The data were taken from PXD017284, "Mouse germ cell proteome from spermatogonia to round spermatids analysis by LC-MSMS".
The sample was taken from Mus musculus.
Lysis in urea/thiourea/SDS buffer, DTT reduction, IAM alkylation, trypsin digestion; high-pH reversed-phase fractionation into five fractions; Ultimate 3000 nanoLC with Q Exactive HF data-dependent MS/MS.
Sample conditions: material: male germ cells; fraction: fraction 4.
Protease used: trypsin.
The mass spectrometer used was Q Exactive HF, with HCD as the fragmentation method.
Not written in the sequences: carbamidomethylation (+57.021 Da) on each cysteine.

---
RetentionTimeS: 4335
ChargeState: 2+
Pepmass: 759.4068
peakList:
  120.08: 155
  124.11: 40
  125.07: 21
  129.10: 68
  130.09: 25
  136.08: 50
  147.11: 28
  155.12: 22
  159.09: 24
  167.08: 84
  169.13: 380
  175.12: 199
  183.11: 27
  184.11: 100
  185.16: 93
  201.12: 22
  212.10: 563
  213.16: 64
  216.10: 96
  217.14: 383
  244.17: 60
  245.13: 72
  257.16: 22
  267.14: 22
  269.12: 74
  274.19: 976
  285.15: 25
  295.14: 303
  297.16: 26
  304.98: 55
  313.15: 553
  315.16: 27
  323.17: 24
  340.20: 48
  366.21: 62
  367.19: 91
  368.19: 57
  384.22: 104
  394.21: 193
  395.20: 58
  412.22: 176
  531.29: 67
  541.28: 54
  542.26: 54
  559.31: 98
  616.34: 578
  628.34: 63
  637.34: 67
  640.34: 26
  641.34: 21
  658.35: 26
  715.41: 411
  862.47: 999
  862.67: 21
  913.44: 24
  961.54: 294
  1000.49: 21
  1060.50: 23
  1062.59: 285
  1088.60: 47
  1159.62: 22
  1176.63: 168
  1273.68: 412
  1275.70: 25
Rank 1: IMPNTVFVGGIDVR 99%
Modifications: none
Molecular formula: C68H112N18O19S
Calculated monoisotopic mass: 1516.8072 Da
Intensity explained: 75%
Bond coverage: 9 of 13
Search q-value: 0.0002
Protein match: Deleted in azoospermia-like (Dazl, Q64368)
Species: Mus musculus
Peak assignments: 175.12 = y1; 274.19 = y2; 616.34 = y6; 715.41 = y7; 862.47 = y8; 961.54 = y9; 1062.59 = y10; 1176.63 = y11; 1273.68 = y12; 637.34 = y12^2; 245.13 = b2; 257.16 = y2-17; 628.34 = y12-18^2; 217.14 = a2; 183.11 = int(TV-18); 184.11 = int(PN-28); 201.12 = int(TV); 212.10 = int(PN); 216.10 = int(NT); 295.14 = int(PNT-18); 297.16 = int(NTV-18); 313.15 = int(PNT); 315.16 = int(NTV); 412.22 = int(PNTV); 658.35 = int(PNTVFV); 120.08 = imm(F)